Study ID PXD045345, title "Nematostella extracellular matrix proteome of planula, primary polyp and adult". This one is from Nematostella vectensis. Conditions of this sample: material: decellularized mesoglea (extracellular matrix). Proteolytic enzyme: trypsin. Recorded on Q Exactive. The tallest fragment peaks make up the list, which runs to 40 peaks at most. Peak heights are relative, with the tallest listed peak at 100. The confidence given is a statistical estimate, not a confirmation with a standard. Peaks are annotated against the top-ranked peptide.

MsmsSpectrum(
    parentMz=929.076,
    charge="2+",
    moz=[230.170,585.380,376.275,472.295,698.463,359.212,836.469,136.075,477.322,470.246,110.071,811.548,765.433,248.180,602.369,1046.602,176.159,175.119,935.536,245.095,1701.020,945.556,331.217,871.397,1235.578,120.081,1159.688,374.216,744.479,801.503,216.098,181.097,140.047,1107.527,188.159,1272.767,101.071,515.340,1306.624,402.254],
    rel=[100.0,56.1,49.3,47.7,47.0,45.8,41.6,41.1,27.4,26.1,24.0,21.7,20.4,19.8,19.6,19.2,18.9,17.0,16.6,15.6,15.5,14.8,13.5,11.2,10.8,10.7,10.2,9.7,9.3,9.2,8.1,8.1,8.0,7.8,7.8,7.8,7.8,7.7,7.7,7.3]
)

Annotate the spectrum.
[(376.275, "y1+ +K[+229.1629]"), (477.322, "y2+ +T"), (744.479, "y5+ +PAV"), (801.503, "y6+ +G"), (945.556, "y8+ +GS"), (1046.602, "y9+ +T"), (1159.688, "y10+ +I"), (1272.767, "y11+ +I"), (359.212, "b1+ +[+229.1629]-E"), (472.295, "b2+ +L"), (585.380, "b3+ +I"), (698.463, "b4+ +I"), (811.548, "b5+ +I"), (331.217, "a1+"), (230.170, "cleaved tag")]

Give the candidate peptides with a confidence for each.
[+229.1629]-ELIIITGSGPAVTK[+229.1629], 99%

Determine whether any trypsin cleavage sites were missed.
There are none.

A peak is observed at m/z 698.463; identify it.
The peak at m/z 698.463 belongs to b4+, i.e. the first 4 residues (ELII), charge 1+.